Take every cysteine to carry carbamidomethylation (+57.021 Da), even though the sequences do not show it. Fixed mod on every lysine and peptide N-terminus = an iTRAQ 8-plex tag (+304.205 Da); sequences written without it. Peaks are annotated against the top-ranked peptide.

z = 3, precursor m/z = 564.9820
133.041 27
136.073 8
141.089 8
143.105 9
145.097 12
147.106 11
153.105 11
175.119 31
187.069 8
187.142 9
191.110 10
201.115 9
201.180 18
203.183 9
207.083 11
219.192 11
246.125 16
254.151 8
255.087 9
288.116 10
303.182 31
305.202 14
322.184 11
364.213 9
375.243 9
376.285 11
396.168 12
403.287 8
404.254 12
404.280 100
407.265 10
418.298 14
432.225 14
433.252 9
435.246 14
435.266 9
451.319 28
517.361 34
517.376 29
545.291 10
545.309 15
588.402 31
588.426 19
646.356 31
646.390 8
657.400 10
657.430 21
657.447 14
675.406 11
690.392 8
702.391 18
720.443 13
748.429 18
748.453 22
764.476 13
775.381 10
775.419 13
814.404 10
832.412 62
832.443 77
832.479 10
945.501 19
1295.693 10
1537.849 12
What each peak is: 175.119 (y1+ +R) | 303.182 (y2+ +Q) | 432.225 (y3+ +E) | 545.309 (y4+ +L) | 646.356 (y5+ +T) | 775.381 (y6+ +E) | 832.412 (y7+ +G) | 945.501 (y8+ +I) | 404.280 (b1+ +V) | 517.361 (b2+ +I) | 588.402 (b3+ +A) | 748.429 (b4+ +C) | 814.404 (y7-H2O+) | 376.285 (a1+) | 720.443 (a4+) | 133.041 (immonium C(cam))
Possible sequences:
- VIACIGETLEQR (99%)
Modifications: only the fixed ones | Formula: C65[13C]7H125N20[15N]O23S | Share of listed intensity explained: 41% | Bonds covered: 11 of 11 | Precursor neutral mass: 1691.924 Da | Order taken from the database: none

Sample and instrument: Taxon: Arachis hypogaea. enzyme=trypsin. The experiment used TripleTOF 5600 as its mass spectrometer.